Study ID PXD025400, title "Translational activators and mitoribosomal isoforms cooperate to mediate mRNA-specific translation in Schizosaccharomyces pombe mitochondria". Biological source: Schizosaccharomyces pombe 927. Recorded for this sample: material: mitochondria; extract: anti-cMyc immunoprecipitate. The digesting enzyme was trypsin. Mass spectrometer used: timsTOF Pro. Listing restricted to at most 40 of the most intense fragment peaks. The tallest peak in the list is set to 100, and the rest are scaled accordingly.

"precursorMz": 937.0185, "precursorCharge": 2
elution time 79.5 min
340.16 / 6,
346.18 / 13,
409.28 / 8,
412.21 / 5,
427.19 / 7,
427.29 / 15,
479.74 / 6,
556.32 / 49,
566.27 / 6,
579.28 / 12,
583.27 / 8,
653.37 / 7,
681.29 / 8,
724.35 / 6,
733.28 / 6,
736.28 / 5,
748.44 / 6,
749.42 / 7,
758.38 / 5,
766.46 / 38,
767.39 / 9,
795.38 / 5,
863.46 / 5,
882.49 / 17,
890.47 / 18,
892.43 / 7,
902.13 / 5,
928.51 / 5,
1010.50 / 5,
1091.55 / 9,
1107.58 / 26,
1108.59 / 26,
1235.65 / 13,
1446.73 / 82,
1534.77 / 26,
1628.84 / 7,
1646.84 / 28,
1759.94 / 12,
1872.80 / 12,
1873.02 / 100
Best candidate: ILLSPNQPEDPLPIGNR (almost certain, 99%)
PTMs: none | Formula: C83H137N23O26 | Precursor mass error: +6.4 ppm | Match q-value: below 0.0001 | Protein match: Uncharacterized transporter C5D6.04 (SPAC5D6.04, O14197) | Location: 180-196 | Residues the ladder does not order: P5-N6, P8-D10, P11-L12, P13-I14, G15-R17
What each peak is: 346.18 = y3; 409.28 = b4-H2O; 427.19 = SPNQ internal; 427.29 = b4; 556.32 = y5; 681.29 = PNQPED internal; 748.44 = b7-H2O; 749.42 = b7-NH3; 758.38 = y14-H2O(2+); 766.46 = b7; 767.39 = y14(2+); 863.46 = y8-H2O; 928.51 = p-NH3(2+); 1107.58 = b10; 1108.59 = b10 iso1; 1235.65 = y11; 1446.73 = y13; 1628.84 = y15-H2O; 1646.84 = y15; 1759.94 = y16; 1873.02 = p